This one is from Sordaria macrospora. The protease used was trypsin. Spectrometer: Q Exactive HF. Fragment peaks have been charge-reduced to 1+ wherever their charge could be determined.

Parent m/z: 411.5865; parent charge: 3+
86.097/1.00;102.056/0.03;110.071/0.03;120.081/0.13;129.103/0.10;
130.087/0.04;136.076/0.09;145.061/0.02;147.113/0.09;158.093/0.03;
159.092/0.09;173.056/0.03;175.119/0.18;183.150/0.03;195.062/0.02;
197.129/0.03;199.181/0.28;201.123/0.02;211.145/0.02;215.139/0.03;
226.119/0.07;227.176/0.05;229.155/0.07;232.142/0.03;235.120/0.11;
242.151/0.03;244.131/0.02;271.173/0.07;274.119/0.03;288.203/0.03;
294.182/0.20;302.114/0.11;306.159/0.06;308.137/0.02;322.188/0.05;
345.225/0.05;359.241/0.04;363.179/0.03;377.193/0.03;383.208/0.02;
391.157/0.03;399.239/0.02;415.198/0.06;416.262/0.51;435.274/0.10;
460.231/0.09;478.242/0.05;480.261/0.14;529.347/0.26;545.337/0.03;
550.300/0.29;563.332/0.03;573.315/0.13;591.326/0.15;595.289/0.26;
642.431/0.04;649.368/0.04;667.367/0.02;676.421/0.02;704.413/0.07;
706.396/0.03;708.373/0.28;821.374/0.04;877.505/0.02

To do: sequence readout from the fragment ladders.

Precursor: m/z 411.5865; charge: 3+; neutral mass: 1231.738 Da.

y ladder as read from the C-terminus, with water plus a proton (19.018) as the base:
y1 175.119: +156.101 = R
y2 288.203: +113.084 = L/I
y3 359.241: +71.038 = A
y4 416.262: +57.021 = G
y5 529.347: +113.085 = L/I
y6 642.431: +113.084 = L/I
Taking the last y ion from MH+ leaves 590.31 = a gap, not read here

The b ladder begins at 1.007 (a proton) and is read from the N-terminus:
b2 235.120: +234.113 = a gap, perhaps A + Y, or F + S, or H + P
b3 306.159: +71.039 = A
b4 377.193: +71.034 = A
b5 478.242: +101.049 = T
b6 591.326: +113.084 = L/I
b7 704.413: +113.087 = L/I

That gives <234.113>AATLLLGALR; these steps do not settle the rest. L = Leu or Ile.

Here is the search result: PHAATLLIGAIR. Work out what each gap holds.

234.113 Da is PH, whose residues add up to 234.112.
The whole peptide comes to 1231.740 Da, against 1231.738 measured.

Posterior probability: 99%
Ion assignments:
imm. L/I 86.097
imm. H 110.071
y1-NH3 158.093
y1 175.119
int TL-H2O 197.129
int LL-CO 199.181
int TL 215.139
int AAT-H2O 226.119
int LL 227.176
b2 235.120
int IGA 242.151
int AAT 244.131
y2 288.203
b3 306.159
y3 359.241
b4 377.193
y4-NH3 399.239
y4 416.262
b5-H2O 460.231
b5 478.242
y5 529.347
a6 563.332
b6-H2O 573.315
b6 591.326
y6 642.431
a7 676.421
b7 704.413